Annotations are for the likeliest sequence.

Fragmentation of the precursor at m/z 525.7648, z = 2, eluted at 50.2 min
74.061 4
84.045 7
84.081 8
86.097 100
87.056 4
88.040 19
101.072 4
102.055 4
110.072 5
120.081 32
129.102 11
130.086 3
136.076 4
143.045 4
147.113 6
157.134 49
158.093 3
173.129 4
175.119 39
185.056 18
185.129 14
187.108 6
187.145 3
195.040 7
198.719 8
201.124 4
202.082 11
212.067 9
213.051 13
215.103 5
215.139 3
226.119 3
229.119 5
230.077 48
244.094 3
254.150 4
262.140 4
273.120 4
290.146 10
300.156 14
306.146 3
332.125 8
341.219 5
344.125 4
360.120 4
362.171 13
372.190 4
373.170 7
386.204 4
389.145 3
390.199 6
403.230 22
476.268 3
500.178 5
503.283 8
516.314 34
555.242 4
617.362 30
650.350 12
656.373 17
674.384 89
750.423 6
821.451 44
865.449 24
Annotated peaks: [(74.061, "imm. T"), (86.097, "imm. L/I"), (87.056, "imm. N"), (88.040, "a1+"), (120.081, "imm. F"), (158.093, "y1-NH3+"), (175.119, "y1+"), (187.145, "internal TL-CO"), (201.124, "internal ID-CO"), (202.082, "a2+"), (212.067, "b2-H2O+"), (213.051, "b2-NH3+"), (215.139, "internal TL"), (229.119, "internal ID"), (230.077, "b2+"), (273.120, "y2-NH3+"), (290.146, "y2+"), (306.146, "internal FGT"), (360.120, "b3-NH3+"), (386.204, "y3-NH3+"), (403.230, "y3+"), (516.314, "y4+"), (617.362, "y5+"), (656.373, "y6-H2O+"), (674.384, "y6+"), (821.451, "y7+")]
First choice: DNFGTLIDR
Probability: 99%
Runners-up: n/a
Modifications: none; Chemical formula: C45H71N13O16; Precursor error: +0.8 ppm; Cleavages seen: 7 of 8; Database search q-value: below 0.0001
Probably co-isolated: AIDVFLQDK (2+), giving y1+ 147.113, b2+ 185.129, y2+ 262.140, b3+ 300.156, y3+ 390.199, y4+ 503.283, y5+ 650.350

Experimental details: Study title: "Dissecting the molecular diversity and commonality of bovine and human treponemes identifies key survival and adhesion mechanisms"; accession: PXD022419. Recorded for this sample: organism: Treponema phagedenis; material: cell pellet. enzyme=trypsin. The mass spectrometer was Q Exactive.